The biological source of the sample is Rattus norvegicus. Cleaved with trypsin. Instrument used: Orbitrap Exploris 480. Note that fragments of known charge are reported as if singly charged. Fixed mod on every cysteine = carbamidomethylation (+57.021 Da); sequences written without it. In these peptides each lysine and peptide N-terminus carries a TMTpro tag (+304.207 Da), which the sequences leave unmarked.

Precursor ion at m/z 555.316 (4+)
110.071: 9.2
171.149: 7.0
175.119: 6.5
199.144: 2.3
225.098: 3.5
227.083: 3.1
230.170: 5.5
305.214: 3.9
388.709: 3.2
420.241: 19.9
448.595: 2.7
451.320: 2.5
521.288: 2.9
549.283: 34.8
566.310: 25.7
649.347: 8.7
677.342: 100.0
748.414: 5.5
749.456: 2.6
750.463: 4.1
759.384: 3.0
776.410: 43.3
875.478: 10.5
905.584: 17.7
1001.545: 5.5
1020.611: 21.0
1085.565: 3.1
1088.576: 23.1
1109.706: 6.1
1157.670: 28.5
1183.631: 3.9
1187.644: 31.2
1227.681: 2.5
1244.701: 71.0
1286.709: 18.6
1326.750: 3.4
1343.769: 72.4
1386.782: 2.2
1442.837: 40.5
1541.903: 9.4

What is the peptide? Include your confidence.
DEQVVVSHDANLKR (almost certain)

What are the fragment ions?
  677.34 b3
  1343.77 y9
  1244.70 y8
  776.41 b4
  1442.84 y10
  549.28 b2
  1157.67 y7
  1020.61 y6
  420.24 b1
  905.58 y5
  875.48 b5
  1541.90 y11
  110.07 imm(H)
  649.35 a3
  171.15 internal VV-CO
  175.12 y1
  748.41 a4
  305.21 cleaved tag
  225.10 internal SH
  1326.75 y9-NH3
  759.38 b4-NH3
  521.29 a2
  448.60 y9^3+
  1227.68 y8-NH3
  199.14 internal VV

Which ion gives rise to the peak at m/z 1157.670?
m/z 1157.670 is y7: the last 7 residues (HDANLKR), charge 1+.

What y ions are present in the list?
y1, y5, y6, y7, y8, y9, y10 and y11.